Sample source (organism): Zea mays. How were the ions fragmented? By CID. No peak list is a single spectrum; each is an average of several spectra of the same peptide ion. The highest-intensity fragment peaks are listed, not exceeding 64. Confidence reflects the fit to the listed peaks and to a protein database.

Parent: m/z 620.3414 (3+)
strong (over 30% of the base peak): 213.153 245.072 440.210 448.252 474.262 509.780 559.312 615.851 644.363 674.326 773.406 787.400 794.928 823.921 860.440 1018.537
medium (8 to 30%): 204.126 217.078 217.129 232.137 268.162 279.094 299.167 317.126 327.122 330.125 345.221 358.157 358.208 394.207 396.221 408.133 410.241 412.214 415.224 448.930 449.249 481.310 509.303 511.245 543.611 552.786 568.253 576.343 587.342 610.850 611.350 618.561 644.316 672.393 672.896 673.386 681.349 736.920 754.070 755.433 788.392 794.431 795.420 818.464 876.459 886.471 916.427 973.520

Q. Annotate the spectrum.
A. 213.15 b2, 232.14 y2, 299.17 int LGQ, 317.13 int GQM, 345.22 y3, 358.21 int PFL, 415.22 int PFLG, 474.26 y4, 552.79 y10++, 587.34 y5, 644.36 y6, 674.33 int PFLGQM, 755.43 b7, 773.41 y7, 823.92 y15++, 860.44 y8, 886.47 b8, 973.52 y9

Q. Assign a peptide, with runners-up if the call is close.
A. IVPFLGQMISEGIELGR - firm